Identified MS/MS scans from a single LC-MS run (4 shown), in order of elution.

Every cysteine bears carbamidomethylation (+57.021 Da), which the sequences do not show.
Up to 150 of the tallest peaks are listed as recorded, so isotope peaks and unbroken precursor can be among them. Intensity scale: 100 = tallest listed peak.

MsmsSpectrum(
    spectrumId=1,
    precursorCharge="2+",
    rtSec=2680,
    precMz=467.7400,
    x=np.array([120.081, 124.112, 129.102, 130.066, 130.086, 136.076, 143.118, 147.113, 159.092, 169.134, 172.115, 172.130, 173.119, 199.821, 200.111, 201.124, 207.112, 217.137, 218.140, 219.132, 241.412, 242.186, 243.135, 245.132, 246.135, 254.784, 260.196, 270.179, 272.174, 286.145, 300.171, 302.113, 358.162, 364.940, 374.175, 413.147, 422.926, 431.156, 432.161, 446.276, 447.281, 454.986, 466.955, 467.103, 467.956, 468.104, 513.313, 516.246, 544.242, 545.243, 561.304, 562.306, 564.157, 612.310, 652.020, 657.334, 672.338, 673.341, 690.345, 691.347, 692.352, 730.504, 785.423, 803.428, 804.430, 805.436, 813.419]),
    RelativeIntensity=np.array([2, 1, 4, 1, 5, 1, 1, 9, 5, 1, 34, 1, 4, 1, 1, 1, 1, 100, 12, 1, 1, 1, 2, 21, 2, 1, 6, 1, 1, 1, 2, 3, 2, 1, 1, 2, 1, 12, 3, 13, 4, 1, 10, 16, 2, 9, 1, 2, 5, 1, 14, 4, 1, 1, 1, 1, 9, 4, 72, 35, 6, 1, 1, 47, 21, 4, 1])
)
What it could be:
- MLEDWIK (very high, 99%)
Mass error: +2.6 ppm
Protein match: Glutamyl aminopeptidase (ENPEP, Q07075)
Order taken from the database: none
Fragment assignments: y1 (147.113) | y2 (260.196) | y3 (446.276) | y4 (561.304) | y5 (690.345) | y6 (803.428) | b2 (245.132) | b3 (374.175) | y1-H2O (129.102) | y1-NH3 (130.086) | y2-H2O (242.186) | y5-H2O (672.338) | y6-H2O (785.423) | a2 (217.137) | int. LE (243.135) | int. WI-CO (272.174) | int. WI (300.171) | int. DW (302.113) | int. LED (358.162) | int. EDW-H2O (413.147) | int. EDW (431.156) | int. LEDW (544.242) | imm. W (159.092) | a2+i (218.140) | b2+i (246.135) | int. EDW+i (432.161) | y3+i (447.281) | int. LEDW+i (545.243) | y4+i (562.306) | y5-H2O+i (673.341) | y5+i (691.347) | y5+2i (692.352) | y6+i (804.430) | y6+2i (805.436)

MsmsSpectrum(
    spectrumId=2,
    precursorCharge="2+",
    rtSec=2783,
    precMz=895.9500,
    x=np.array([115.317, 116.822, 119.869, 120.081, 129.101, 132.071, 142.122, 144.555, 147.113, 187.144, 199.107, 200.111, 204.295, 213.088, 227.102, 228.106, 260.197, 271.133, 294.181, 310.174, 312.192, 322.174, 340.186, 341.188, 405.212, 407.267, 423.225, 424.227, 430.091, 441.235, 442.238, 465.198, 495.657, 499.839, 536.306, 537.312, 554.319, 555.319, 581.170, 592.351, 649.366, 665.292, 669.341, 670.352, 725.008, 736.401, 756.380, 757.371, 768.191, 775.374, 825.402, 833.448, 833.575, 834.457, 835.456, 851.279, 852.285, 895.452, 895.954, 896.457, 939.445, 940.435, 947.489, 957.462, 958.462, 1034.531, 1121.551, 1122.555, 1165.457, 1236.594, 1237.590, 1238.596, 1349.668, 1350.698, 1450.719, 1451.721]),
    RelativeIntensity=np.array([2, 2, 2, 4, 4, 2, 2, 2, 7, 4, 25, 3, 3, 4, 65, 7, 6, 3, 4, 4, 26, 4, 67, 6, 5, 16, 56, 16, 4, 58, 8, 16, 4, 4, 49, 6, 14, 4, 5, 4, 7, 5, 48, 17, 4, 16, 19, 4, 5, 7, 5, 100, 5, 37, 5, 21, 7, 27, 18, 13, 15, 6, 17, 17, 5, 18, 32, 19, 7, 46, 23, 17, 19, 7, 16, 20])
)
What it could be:
- [+42.0106]-EGITLNSSNPSGNAFLK (very high, 99%)
Mass error: +0.4 ppm
Protein match: Glutamyl aminopeptidase (ENPEP, Q07075)
Order taken from the database: E1-N6, N13-A14
Fragment assignments: y1 (147.113) | y2 (260.197) | y3 (407.267) | y5 (592.351) | y6 (649.366) | y7 (736.401) | y8 (833.448) | y9 (947.489) | y10 (1034.531) | y11 (1121.551) | b7 (757.371) | y1-H2O (129.101) | b9-H2O (940.435) | parent^2 (895.954) | imm. F (120.081) | y8+i (834.457) | y8+2i (835.456) | parent^2+i (896.457) | y11+i (1122.555)

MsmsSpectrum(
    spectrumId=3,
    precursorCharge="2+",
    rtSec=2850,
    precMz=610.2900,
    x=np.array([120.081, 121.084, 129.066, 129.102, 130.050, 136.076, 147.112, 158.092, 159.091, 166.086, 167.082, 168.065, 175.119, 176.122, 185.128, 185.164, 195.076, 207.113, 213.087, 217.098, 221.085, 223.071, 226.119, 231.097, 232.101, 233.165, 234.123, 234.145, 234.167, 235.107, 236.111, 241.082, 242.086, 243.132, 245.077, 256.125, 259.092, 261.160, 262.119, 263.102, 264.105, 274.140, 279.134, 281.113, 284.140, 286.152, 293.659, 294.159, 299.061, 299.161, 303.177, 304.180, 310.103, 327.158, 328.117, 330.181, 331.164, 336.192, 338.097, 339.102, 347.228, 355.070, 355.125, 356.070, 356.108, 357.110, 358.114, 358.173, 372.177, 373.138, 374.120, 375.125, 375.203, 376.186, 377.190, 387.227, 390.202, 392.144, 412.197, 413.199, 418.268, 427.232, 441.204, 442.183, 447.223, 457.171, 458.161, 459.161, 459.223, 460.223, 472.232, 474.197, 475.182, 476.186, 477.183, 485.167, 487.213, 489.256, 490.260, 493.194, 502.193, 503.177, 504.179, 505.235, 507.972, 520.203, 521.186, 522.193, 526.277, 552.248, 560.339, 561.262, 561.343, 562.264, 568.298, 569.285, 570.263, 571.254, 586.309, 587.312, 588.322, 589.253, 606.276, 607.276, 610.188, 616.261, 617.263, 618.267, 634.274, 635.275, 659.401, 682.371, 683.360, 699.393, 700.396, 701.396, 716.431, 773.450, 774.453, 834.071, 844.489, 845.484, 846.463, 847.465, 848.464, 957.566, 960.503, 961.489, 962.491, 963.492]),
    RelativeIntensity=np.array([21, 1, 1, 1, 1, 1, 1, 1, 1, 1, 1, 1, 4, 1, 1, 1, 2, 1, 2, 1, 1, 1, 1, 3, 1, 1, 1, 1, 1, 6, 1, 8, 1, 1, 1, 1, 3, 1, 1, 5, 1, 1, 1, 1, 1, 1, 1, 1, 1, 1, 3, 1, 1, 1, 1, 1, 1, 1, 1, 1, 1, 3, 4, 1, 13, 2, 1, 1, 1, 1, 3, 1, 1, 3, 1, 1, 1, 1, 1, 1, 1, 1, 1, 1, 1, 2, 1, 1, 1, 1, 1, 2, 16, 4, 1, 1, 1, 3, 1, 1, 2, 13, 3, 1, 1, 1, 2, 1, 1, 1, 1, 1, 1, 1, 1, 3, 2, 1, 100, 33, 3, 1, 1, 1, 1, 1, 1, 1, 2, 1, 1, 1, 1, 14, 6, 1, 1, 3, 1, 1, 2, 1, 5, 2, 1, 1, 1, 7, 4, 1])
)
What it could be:
- EEN[+0.9840]FLPWQR (very high, 99%)
Mass error: -1.2 ppm
Protein match: Glutamyl aminopeptidase (ENPEP, Q07075)
Order taken from the database: none
Fragment assignments: y1 (175.119) | y2 (303.177) | y3 (489.256) | y4 (586.309) | y4^2 (293.659) | y5 (699.393) | y6 (846.463) | y7 (961.489) | b2 (259.092) | b3 (374.120) | b4 (521.186) | b5 (634.274) | y1-NH3 (158.092) | y2-NH3 (286.152) | y3-NH3 (472.232) | y4-H2O (568.298) | y4-NH3 (569.285) | y5-NH3 (682.371) | b2-H2O (241.082) | b3-H2O (356.108) | b4-H2O (503.177) | b5-H2O (616.261) | a2 (231.097) | a4 (493.194) | a5 (606.276) | int. FL-CO (233.165) | int. N[+0.9840]F-CO (235.107) | int. EN[+0.9840] (245.077) | int. FL (261.160) | int. N[+0.9840]F (263.102) | int. PW (284.140) | int. N[+0.9840]FL (376.186) | int. EN[+0.9840]F (392.144) | int. PWQ (412.197) | imm. F (120.081) | imm. W (159.091) | imm. F+i (121.084) | y1+i (176.122) | a2+i (232.101) | int. FL-CO+i (234.167) | int. N[+0.9840]F-CO+i (236.111) | b2-H2O+i (242.086) | int. N[+0.9840]F+i (264.105) | y4^2+i (294.159) | y2+i (304.180) | b3-H2O+i (357.110) | b3-H2O+2i (358.114) | b3+i (375.125) | int. N[+0.9840]FL+i (377.190) | int. PWQ+i (413.199) | y3+i (490.260) | b4-H2O+i (504.179) | b4+i (522.193) | y4+i (587.312) | a5+i (607.276) | b5-H2O+i (617.263) | b5-H2O+2i (618.267) | b5+i (635.275) | y5+i (700.396) | y5+2i (701.396) | y6+i (847.465) | y6+2i (848.464) | y7+i (962.491) | y7+2i (963.492)

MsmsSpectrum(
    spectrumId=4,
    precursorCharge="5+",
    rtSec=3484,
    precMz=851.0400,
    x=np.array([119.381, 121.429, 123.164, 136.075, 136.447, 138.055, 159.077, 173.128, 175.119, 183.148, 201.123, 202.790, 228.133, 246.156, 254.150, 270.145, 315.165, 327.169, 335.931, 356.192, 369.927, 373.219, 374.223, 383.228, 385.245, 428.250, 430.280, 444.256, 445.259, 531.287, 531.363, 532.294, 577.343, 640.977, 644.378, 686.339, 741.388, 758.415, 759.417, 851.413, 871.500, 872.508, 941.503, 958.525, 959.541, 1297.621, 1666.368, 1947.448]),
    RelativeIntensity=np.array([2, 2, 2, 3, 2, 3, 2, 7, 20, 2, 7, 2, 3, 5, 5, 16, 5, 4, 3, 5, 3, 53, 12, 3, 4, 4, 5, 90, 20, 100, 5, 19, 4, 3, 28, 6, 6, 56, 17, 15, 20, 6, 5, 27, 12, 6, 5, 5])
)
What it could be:
- LPDFVNPVHYDLHVKPLLEEDTYTGTVSISINLSAPTR (high, 90%)
Mass error: -6.2 ppm
Protein match: Glutamyl aminopeptidase (ENPEP, Q07075)
Order taken from the database: L1-D11, L12-I29, P36-T37
Fragment assignments: y1 (175.119) | y3 (373.219) | y4 (444.256) | y5 (531.287) | y6 (644.378) | y7 (758.415) | y8 (871.500) | y9 (958.525) | b11 (1297.621) | y3-NH3 (356.192) | y7-NH3 (741.388) | y9-NH3 (941.503) | a2 (183.148) | int. TG (159.077) | int. TV-CO (173.128) | int. TV (201.123) | int. IN (228.133) | int. APT (270.145) | int. SIN (315.165) | int. ISIN (428.250) | imm. Y (136.075) | y3+i (374.223) | y4+i (445.259) | y5+i (532.294) | y7+i (759.417) | y8+i (872.508)

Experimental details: Source species: Homo sapiens. enzyme=trypsin. For these spectra the fragmentation method was HCD.